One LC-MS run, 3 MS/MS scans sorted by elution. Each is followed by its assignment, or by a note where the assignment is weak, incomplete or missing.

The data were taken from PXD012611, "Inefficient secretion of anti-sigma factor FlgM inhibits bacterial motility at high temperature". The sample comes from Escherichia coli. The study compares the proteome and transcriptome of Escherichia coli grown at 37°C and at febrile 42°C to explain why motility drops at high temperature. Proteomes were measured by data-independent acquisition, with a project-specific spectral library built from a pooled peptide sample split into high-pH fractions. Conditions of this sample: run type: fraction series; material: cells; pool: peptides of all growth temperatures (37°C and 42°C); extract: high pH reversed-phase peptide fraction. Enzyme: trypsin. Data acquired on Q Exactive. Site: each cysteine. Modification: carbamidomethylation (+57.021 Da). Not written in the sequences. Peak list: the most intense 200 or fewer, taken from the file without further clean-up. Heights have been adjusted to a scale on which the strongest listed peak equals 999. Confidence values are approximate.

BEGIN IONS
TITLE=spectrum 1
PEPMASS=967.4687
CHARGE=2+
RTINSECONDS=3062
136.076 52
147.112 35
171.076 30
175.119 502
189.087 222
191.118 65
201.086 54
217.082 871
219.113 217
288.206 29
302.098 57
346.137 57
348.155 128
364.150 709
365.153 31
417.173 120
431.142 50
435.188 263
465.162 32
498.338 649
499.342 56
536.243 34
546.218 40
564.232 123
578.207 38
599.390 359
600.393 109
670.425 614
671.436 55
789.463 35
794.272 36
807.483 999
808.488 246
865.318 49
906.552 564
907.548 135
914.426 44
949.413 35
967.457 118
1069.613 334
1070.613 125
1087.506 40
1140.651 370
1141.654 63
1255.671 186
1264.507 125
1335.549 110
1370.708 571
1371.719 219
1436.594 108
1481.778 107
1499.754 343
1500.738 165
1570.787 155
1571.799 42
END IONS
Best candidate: unidentified

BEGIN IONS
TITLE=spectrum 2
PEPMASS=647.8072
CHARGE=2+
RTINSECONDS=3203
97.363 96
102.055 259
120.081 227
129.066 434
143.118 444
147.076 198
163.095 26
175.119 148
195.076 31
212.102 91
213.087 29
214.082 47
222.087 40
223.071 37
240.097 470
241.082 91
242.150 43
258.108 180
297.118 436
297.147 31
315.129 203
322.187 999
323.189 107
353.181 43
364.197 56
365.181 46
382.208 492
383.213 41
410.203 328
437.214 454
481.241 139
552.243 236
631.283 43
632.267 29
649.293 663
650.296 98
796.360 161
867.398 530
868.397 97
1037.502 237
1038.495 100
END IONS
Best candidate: none found

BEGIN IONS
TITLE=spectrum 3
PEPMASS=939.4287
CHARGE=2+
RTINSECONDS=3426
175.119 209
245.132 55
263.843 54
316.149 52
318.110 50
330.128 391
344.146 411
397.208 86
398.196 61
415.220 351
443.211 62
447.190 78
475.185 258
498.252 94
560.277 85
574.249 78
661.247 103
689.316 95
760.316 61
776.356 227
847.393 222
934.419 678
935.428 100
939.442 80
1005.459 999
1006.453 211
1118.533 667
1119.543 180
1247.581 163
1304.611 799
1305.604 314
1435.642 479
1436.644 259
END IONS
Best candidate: none found